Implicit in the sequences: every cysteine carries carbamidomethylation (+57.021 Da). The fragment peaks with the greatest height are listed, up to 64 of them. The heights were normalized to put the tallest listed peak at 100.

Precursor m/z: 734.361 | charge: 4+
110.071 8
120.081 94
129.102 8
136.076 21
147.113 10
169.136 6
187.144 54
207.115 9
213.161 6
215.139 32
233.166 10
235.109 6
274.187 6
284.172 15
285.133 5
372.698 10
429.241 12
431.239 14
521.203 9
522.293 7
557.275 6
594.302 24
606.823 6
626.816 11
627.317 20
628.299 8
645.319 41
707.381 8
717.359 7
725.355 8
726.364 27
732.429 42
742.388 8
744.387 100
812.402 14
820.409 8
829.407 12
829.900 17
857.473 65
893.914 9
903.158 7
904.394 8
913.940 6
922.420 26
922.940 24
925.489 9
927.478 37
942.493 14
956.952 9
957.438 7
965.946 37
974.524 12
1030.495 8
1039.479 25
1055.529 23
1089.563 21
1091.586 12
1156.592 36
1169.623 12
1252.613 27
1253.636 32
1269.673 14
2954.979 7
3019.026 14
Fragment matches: 147.113 -> y1, 284.172 -> y2, 431.239 -> y3, 594.302 -> y4, 707.381 -> y5, 927.478 -> y7, 1055.529 -> y8, 1156.592 -> y9, 1269.673 -> y10, 829.407 -> y14++, 893.914 -> y15++, 922.420 -> y16++, 965.946 -> y17++, 1039.479 -> y18++, 645.319 -> b6, 744.387 -> b7, 372.698 -> b7++, 857.473 -> b8, 429.241 -> b8++, 1091.586 -> b10, 1252.613 -> b23++, 129.102 -> y1-H2O, 626.816 -> y10-NH3++, 956.952 -> y17-H2O++, 957.438 -> y17-NH3++, 627.317 -> b6-H2O, 628.299 -> b6-NH3, 187.144 -> internal LT-CO, 207.115 -> internal FS-CO, 213.161 -> internal VI, 215.139 -> internal LT, 235.109 -> internal FS, 285.133 -> internal FH, 110.071 -> imm H, 120.081 -> imm F, 136.076 -> imm Y
Proposed peptide: KNTDSVVIFSGEGSDELTQGYIYFHK (0.99)
Modified residues: none
Monoisotopic mass: 2933.4083 Da
Protein: Asparagine synthetase [glutamine-hydrolyzing] (Asns, Q61024)
Position in protein: 354-379
Species: Mus musculus
Neutral mass: 2933.415 Da
Order not fixed by the main ion series: K1-V6, G13-E16, G20-Y21

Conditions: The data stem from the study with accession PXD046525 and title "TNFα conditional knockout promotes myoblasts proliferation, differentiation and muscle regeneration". Organism(s): Mus musculus. Conditions of this sample: material: primary myoblasts; genotype: floxed control (Tnf flox); time: 2 days differentiation; extract: cytoplasmic protein fraction. Enzyme used for proteolysis: trypsin. Fragment spectra were generated by HCD and measured on Orbitrap Exploris 480.